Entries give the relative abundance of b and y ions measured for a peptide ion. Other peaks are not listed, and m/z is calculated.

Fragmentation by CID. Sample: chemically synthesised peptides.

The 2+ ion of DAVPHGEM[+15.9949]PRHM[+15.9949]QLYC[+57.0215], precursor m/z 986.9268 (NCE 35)
286.140|1 [b3]
342.112|2 [y2]
383.193|1 [b4]
427.179|1 [b8^2]
455.196|1 [y3]
520.251|2 [b5]
553.756|1 [b10^2]
577.273|1 [b6]
583.254|2 [y4]
622.285|1 [b11^2]
634.273|1 [y9^2]
695.803|1 [b12^2]
698.794|1 [y10^2]
706.315|5 [b7]
727.305|6 [y11^2]
730.290|1 [y5]
759.832|8 [b13^2]
795.834|7 [y12^2]
816.375|13 [b14^2]
844.361|100 [y13^2]
853.351|7 [b8]
867.349|5 [y6]
893.895|9 [y14^2]
897.906|36 [b15^2]
929.413|50 [y15^2]
950.404|1 [b9]
1023.450|1 [y7]
1106.505|1 [b10]
1120.503|9 [y8]
1243.564|2 [b11]
1267.538|4 [y9]
1390.599|4 [b12]
1396.581|2 [y10]
1453.602|6 [y11]
1590.661|1 [y12]
1687.714|1 [y13]

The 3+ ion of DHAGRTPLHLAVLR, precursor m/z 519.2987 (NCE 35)
175.119|3 [y1]
191.079|1 [b4^2]
194.139|1 [y3^2]
253.093|21 [b2]
269.130|1 [b5^2]
286.200|1 [y5^2]
288.203|1 [y2]
319.654|1 [b6^2]
324.130|6 [b3]
354.729|17 [y6^2]
368.180|1 [b7^2]
381.152|1 [b4]
387.271|5 [y3]
411.271|2 [y7^2]
424.722|8 [b8^2]
458.309|28 [y4]
493.252|34 [b9^2]
510.322|10 [y9^2]
537.253|1 [b5]
549.794|15 [b10^2]
571.393|33 [y5]
585.312|7 [b11^2]
588.372|3 [y10^2]
616.883|21 [y11^2]
634.847|6 [b12^2]
638.300|2 [b6]
652.401|100 [y12^2]
708.452|7 [y6]
720.931|1 [y13^2]
735.353|1 [b7]
821.536|1 [y7]
848.437|11 [b8]
918.588|1 [y8]
985.496|1 [b9]
1019.636|1 [y9]
1175.737|1 [y10]

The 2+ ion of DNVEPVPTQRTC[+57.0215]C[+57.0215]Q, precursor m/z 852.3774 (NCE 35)
230.077|1 [b2]
307.107|2 [y2]
329.146|5 [b3]
458.188|12 [b4]
467.138|2 [y3]
477.200|1 [y7^2]
525.726|14 [y8^2]
555.241|1 [b5]
568.185|2 [y4]
575.261|1 [y9^2]
619.312|1 [b11^2]
623.787|35 [y10^2]
654.309|26 [b6]
688.308|12 [y11^2]
699.328|1 [b12^2]
724.286|7 [y5]
737.842|7 [y12^2]
751.362|1 [b7]
779.343|8 [b13^2]
794.864|3 [y13^2]
852.345|1 [y6]
852.410|1 [b8]
953.393|2 [y7]
980.468|3 [b9]
1050.446|100 [y8]
1136.569|3 [b10]
1149.514|2 [y9]
1237.617|3 [b11]
1246.567|46 [y10]
1375.609|5 [y11]
1397.648|5 [b12]
1557.678|1 [b13]